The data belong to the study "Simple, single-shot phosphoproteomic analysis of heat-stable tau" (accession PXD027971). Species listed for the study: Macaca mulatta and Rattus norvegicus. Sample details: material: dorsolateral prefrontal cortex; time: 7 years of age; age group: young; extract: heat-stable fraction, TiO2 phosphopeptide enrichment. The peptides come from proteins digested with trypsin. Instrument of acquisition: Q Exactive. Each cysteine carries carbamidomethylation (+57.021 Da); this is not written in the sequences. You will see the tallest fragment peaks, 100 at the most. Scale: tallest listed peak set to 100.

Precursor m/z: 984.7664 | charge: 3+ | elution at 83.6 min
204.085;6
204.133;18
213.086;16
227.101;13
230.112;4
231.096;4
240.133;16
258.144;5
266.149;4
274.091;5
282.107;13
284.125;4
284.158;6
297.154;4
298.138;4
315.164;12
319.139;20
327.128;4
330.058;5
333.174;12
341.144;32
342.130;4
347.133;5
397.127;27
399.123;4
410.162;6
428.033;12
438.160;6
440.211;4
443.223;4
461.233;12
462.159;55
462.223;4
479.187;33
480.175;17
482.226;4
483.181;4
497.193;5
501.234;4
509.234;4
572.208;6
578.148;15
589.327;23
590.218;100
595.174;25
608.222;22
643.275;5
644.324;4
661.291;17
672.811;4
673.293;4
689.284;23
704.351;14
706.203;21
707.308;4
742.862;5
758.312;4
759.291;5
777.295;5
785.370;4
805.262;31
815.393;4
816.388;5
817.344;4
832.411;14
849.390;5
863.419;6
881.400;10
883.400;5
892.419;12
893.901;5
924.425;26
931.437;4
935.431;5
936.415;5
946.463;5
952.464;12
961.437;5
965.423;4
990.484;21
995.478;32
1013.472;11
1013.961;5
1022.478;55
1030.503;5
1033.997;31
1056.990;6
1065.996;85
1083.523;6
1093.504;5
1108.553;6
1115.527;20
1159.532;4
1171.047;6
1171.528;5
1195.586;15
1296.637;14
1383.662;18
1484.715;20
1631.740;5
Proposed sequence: QSS(+79.97)PDQVSPVSEM(+15.99)TSTSLYQDKQEGK
Match probability: 70%
Could also be: QS(+79.97)SPDQVSPVSEM(+15.99)TSTSLYQDKQEGK (25%)
Identified fragments, taking the likeliest candidate:
* 204.133 = y2
* 213.086 = internal PD
* 266.149 = internal VSP-H2O
* 284.158 = internal VSP
* 315.164 = y3-H2O
* 333.174 = y3
* 341.144 = internal PDQ
* 440.211 = internal PDQV
* 443.223 = y4-H2O
* 461.233 = y4
* 497.193 = b5-H3PO4
* 578.148 = b5-NH3
* 589.327 = y5
* 595.174 = b5
* 704.351 = y6
* 706.203 = b6-NH3
* 742.862 = y13++
* 805.262 = b7-NH3
* 815.393 = y7-NH3
* 816.388 = y14++
* 832.411 = y7
* 892.419 = y16-CH4SO++
* 924.425 = y16++
* 965.423 = y17-NH3++
* 995.478 = y8
* 1013.472 = y18-H2O++
* 1013.961 = y18-NH3++
* 1022.478 = y18++
* 1033.997 = y19-CH4SO++
* 1056.990 = y19-H2O++
* 1065.996 = y19++
* 1083.523 = y20-CH4SO++
* 1108.553 = y9
* 1115.527 = y20++
* 1171.047 = y21-NH3++
* 1195.586 = y10
* 1296.637 = y11
* 1383.662 = y12
* 1484.715 = y13
* 1631.740 = y14